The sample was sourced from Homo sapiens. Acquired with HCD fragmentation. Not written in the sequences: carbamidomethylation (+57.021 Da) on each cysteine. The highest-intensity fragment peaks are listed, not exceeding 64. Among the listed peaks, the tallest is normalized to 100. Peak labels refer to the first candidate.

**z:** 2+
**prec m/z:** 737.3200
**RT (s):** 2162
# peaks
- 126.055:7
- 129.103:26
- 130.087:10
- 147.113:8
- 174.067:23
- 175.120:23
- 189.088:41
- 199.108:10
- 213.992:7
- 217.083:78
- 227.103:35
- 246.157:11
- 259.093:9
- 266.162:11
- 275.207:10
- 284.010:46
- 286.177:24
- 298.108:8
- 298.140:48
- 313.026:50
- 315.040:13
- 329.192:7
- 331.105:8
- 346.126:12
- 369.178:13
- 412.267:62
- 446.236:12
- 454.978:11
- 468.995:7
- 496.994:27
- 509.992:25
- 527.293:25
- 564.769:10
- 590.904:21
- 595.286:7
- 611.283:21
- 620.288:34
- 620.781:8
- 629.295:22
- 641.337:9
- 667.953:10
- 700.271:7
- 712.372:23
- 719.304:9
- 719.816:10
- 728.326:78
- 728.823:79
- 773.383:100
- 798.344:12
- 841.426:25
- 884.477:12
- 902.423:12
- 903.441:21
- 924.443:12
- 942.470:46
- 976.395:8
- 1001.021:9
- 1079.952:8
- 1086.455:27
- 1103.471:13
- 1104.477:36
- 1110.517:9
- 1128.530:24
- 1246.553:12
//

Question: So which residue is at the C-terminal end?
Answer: K, lysine.

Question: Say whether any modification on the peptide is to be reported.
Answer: Yes. Modification(s): deamidation on N10.

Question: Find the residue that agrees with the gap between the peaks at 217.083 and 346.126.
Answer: The interval measures 129.043 and matches glutamate (E), residue mass 129.043.

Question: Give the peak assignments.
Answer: precursor-NH3(2+) 728.823 | precursor-H2O(2+) 728.326 | b2 217.083 | y3 412.267 | y8 942.470 | a2 189.088 | y11-H2O(2+) 620.288 | y1-H2O 129.103 | y7 841.426 | y4 527.293 | y10 1128.530 | y6 712.372 | y11(2+) 629.295 | b3 346.126 | int. HK 266.162 | y1-NH3 130.087 | y2 275.207 | y10(2+) 564.769 | y10-H2O 1110.517 | y5 641.337 | int. EE 259.093 | y1 147.113 | y11-NH3(2+) 620.781

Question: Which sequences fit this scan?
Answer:
* SEEGETEANN(+0.98)HKK | 0.90

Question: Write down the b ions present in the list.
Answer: b2 and b3.